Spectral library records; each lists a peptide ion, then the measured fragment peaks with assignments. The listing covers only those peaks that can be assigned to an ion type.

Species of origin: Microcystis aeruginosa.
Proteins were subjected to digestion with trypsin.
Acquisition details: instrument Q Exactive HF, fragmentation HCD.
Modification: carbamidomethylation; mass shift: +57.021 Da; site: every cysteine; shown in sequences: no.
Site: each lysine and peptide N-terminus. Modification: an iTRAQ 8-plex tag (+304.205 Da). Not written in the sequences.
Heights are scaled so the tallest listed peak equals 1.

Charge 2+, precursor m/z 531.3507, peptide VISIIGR
112.087 = 0.19 "imm. R-NH3"; 158.092 = 0.33 "y1-NH3"; 175.119 = 0.99 "y1"; 215.114 = 0.26 "y2-NH3"; 232.140 = 0.20 "y2";
296.197 = 0.18 "ISI-H2O internal"; 314.208 = 0.11 "ISI internal"; 328.197 = 0.29 "y3-NH3"; 345.224 = 0.25 "y3"; 376.283 = 0.20 "a1";
404.276 = 1.00 "b1"; 458.309 = 0.12 "y4"; 517.360 = 0.23 "b2"; 545.340 = 0.50 "y5"; 586.383 = 0.24 "b3-H2O";
604.393 = 0.30 "b3"; 658.424 = 0.92 "y6"; 699.467 = 0.12 "b4-H2O"; 717.477 = 0.12 "b4"
Assignment confidence: firm, 99%

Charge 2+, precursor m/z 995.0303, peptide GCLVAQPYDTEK
261.123 = 0.07 "PY internal"; 305.209 = 0.31 "tag ion"; 362.231 = 0.42 "b1"; 376.150 = 0.17 "PYD internal"; 451.315 = 0.75 "y1";
494.267 = 0.25 "a2"; 522.262 = 0.66 "b2"; 580.362 = 0.10 "y2"; 607.351 = 0.42 "a3"; 635.346 = 0.89 "b3";
681.404 = 0.43 "y3"; 706.416 = 0.21 "a4"; 734.415 = 1.00 "b4"; 796.436 = 0.10 "y4"; 805.451 = 0.68 "b5";
905.519 = 0.13 "a6"; 933.509 = 0.79 "b6"; 1056.549 = 0.51 "y6"; 1167.581 = 0.10 "y7-NH3"; 1255.646 = 0.12 "y8";
1308.659 = 0.11 "b9"
Assignment confidence: firm, 99%

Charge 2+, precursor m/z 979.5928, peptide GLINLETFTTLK
362.230 = 1.00 "b1"; 447.320 = 0.53 "a2"; 451.315 = 0.81 "y1"; 475.314 = 0.97 "b2"; 560.404 = 0.15 "a3";
564.397 = 0.15 "y2"; 588.400 = 0.47 "b3"; 665.449 = 0.14 "y3"; 702.441 = 0.55 "b4"; 766.494 = 0.09 "y4";
815.527 = 0.31 "b5"; 944.567 = 0.28 "b6"; 1014.601 = 0.08 "y6"; 1027.605 = 0.11 "b7-H2O"; 1045.614 = 0.14 "b7";
1174.659 = 0.07 "b8-H2O"
Assignment confidence: firm, 99%